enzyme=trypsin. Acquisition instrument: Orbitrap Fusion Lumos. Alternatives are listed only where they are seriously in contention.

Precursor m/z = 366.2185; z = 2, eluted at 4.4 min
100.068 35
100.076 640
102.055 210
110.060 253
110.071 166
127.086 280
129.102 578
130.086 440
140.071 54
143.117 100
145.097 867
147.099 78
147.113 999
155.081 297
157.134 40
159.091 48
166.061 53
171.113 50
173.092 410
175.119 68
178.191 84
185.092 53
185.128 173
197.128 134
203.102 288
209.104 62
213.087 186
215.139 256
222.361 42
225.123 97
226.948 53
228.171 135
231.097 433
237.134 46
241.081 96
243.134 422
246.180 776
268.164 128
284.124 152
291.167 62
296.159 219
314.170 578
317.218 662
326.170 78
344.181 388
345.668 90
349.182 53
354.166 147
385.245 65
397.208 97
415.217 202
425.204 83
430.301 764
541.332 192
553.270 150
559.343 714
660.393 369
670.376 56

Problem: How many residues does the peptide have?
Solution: 7 residues in total.

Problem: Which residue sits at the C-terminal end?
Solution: Lysine, K.

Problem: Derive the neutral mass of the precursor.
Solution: Evaluating 2 × (m/z − 1.00728) gives 730.422 Da.

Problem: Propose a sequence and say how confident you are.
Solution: ATELAVK [0.99]

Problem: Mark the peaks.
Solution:
mz,ion
102.055,Imm-E
129.102,y1-H2O
130.086,y1-NH3
143.117,internal AV-CO
145.097,a2
147.113,y1
155.081,b2-H2O
157.134,internal LA-CO
171.113,internal AV
173.092,b2
185.128,internal LA
203.102,internal TE-CO
213.087,internal TE-H2O
215.139,internal EL-CO
225.123,internal EL-H2O
228.171,y2-H2O
231.097,internal TE
243.134,internal EL
246.180,y2
284.124,b3-H2O
296.159,internal ELA-H2O
314.170,internal ELA
317.218,y3
326.170,internal TEL-H2O
344.181,internal TEL
397.208,b4-H2O
415.217,b4
430.301,y4
541.332,y5-H2O
559.343,y5
660.393,y6

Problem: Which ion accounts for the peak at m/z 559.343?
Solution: Peak at m/z 559.343, assigned y5: the last 5 residues (ELAVK), charge 1+.

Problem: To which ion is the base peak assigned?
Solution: The ion observed at m/z 147.113 is y1. It represents the last residue (K), charge 1+.